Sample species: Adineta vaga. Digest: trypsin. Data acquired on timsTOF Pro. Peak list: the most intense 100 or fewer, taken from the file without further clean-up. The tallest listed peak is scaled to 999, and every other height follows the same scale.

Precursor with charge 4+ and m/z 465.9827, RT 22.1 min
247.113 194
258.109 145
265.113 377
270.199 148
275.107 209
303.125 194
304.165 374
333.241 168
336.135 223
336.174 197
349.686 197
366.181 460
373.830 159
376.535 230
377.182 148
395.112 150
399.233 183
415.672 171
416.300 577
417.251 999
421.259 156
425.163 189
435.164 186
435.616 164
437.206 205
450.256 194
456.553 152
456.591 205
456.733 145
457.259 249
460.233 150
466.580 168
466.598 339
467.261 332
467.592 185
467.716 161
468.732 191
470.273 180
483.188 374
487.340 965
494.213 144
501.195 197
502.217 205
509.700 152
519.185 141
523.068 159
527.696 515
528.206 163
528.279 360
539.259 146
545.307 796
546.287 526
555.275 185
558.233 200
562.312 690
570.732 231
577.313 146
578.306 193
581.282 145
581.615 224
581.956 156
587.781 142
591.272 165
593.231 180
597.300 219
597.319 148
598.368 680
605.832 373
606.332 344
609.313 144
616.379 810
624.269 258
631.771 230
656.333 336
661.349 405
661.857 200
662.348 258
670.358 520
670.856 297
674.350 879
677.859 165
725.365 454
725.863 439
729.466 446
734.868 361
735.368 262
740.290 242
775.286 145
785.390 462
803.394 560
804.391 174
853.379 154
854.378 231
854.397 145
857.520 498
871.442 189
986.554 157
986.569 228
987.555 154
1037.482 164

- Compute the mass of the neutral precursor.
  1859.902 Da, obtained as 4 × (m/z − 1.00728).

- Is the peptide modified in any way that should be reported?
  No modification to report.

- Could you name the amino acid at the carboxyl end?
  It is lysine (K).

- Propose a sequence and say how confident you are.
  TQYEESHEQIEALRK (confidence 99%)

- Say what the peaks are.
  416.300 → y3
487.340 → y4
616.379 → y5
729.466 → y6
857.520 → y7
986.569 → y8
562.312 → y9(2+)
605.832 → y10(2+)
670.358 → y11(2+)
734.868 → y12(2+)
598.368 → y5-H2O
597.319 → y10-NH3(2+)
661.349 → y11-H2O(2+)
871.442 → y14-H2O(2+)
470.273 → EALR internal
483.188 → EESH internal
606.332 → y10(2+) 13C
670.856 → y11(2+) 13C
735.368 → y12(2+) 13C

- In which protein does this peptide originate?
  Myosin heavy chain (EDS130_LOCUS23763, A0A814UHK3, Adineta ricciae), residues 1521 to 1535 (other genes whose proteins hold it: 24).

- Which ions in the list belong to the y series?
  y3, y4, y5, y6, y7, y8, y9, y10, y11 and y12.